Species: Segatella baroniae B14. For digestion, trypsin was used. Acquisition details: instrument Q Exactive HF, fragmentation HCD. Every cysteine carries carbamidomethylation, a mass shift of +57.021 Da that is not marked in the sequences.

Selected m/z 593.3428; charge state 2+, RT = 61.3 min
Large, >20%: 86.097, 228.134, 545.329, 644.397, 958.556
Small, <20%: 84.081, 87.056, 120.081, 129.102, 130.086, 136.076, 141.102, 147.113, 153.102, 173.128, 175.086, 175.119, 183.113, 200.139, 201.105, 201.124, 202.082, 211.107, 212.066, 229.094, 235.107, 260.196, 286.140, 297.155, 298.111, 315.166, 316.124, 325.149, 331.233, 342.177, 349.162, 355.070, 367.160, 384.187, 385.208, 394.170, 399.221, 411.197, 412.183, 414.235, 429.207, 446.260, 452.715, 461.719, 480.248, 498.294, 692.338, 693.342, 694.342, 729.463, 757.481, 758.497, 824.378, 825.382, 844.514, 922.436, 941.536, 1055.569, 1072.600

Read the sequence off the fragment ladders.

The precursor ion (m/z 593.3428, charge 2+) has a neutral mass of 1184.671 Da.

y series, read from the C-terminus, beginning at water plus a proton (19.018):
y1 147.113: +128.095 = K
y2 260.196: +113.083 = L/I
y3 331.233: +71.037 = A
y4 446.260: +115.027 = D
y5 545.329: +99.069 = V
y6 644.397: +99.068 = V
y7 757.481: +113.084 = L/I
y8 844.514: +87.033 = S
y9 958.556: +114.042 = N
y10 1072.600: +114.044 = N
From the end of the y ladder to the whole peptide (MH+): 113.08 = L/I

For the b series, read from the N-terminus and start from a proton (1.007):
b2 228.134: +227.127 = a gap (could be A + R, or L/I + N, or Q + V, in either order)
b3 342.177: +114.043 = N
b4 429.207: +87.030 = S

The matching sequence is INNSLVVDALK, which has a calculated mass of 1184.676 Da. Note that the steps do not separate L from I.

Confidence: 99%
Annotation: 84.081 K-17 immonium, 86.097 L/I immonium, 87.056 N immonium, 129.102 y1-18, 130.086 y1-17, 147.113 y1, 173.128 SL-28 internal, 183.113 SL-18 internal, 200.139 a2, 201.124 SL internal, 202.082 NS internal, 211.107 b2-17, 228.134 b2, 229.094 NN internal, 260.196 y2, 286.140 VDA internal, 297.155 NSL-18 internal, 315.166 NSL internal, 316.124 NNS internal, 325.149 b3-17, 331.233 y3, 342.177 b3, 385.208 VVDA internal, 399.221 VDAL internal, 411.197 b4-18, 412.183 b4-17, 414.235 NSLV internal, 429.207 b4, 446.260 y4, 545.329 y5, 644.397 y6, 757.481 y7, 844.514 y8, 941.536 y9-17, 958.556 y9, 1055.569 y10-17, 1072.600 y10